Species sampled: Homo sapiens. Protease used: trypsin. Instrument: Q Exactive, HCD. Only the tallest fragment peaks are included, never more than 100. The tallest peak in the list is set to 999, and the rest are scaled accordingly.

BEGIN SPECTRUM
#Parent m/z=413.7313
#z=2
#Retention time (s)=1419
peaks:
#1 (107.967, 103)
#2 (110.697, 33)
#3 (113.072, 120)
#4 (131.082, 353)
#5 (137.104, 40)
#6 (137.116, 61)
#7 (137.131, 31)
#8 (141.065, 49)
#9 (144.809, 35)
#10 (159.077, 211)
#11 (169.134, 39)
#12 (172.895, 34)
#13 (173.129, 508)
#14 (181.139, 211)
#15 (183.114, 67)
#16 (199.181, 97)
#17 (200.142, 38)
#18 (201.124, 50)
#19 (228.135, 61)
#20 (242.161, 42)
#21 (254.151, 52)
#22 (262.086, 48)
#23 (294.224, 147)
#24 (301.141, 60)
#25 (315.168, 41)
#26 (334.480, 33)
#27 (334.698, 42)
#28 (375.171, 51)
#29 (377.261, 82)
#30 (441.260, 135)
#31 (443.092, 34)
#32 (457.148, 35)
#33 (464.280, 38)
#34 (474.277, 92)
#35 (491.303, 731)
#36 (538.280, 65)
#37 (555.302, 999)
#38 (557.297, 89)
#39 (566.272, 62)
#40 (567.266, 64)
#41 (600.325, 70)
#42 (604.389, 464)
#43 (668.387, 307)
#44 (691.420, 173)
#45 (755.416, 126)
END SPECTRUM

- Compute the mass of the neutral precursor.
  By the relation M = (m/z − 1.00728) × 2, M is 825.448 Da.

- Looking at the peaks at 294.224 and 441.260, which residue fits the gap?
  The difference is 147.036, which corresponds to methionine (M) with oxidation, residue mass 147.035.

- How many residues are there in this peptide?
  A total of 7 residues.

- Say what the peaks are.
    181.139 y1
  294.224 y2
  441.260 y3
  555.302 y4
  668.387 y5
  334.698 y5^2
  755.416 y6
  159.077 b2
  377.261 y3-CH4SO
  491.303 y4-CH4SO
  538.280 y4-NH3
  604.389 y5-CH4SO
  691.420 y6-CH4SO
  141.065 b2-H2O
  254.151 b3-H2O
  131.082 a2
  173.129 SI-CO internal
  183.114 SI-H2O internal
  200.142 IN-CO internal
  201.124 SI internal
  228.135 IN internal
  262.086 NM(ox) internal
  315.168 SIN internal
  375.171 INM(ox) internal

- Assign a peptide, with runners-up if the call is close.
  * ASINM(ox)LR(+6): very strong, 99%

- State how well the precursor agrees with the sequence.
  The error is +0.8 ppm, given a calculated m/z of 413.7310.

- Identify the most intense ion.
  Peak at m/z 555.302, assigned y4: the last 4 residues (NMLR), charge 1+.